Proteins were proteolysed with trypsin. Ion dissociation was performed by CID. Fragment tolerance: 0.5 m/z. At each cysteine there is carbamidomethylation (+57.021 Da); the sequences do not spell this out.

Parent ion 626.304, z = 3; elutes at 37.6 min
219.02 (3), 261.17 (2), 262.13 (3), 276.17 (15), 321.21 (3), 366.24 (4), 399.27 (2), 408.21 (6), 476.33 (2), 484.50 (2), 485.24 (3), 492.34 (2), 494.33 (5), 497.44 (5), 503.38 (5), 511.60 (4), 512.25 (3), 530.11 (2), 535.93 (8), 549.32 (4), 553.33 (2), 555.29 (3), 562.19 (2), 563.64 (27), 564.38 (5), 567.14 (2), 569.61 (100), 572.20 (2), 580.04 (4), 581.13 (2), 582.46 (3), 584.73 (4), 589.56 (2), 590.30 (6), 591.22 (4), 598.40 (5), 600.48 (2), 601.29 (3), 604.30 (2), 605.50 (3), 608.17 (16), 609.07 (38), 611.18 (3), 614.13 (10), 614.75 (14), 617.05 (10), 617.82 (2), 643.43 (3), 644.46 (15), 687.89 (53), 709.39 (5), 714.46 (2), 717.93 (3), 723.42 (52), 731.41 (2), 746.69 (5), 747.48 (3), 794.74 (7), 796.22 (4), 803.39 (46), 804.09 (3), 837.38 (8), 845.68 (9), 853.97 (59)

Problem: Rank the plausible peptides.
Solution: GITCASAGNHAQGVAYTAK
Match probability: 99%

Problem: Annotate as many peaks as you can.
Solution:
- y17^3, 569.61
- y17^2, 853.97
- y14^2, 687.89
- y15^2, 723.42
- y16^2, 803.39
- y12^2, 609.07
- y13^2, 644.46
- y8, 837.38
- b6, 590.30
- y7, 709.39
- b5, 503.38
- y5, 553.33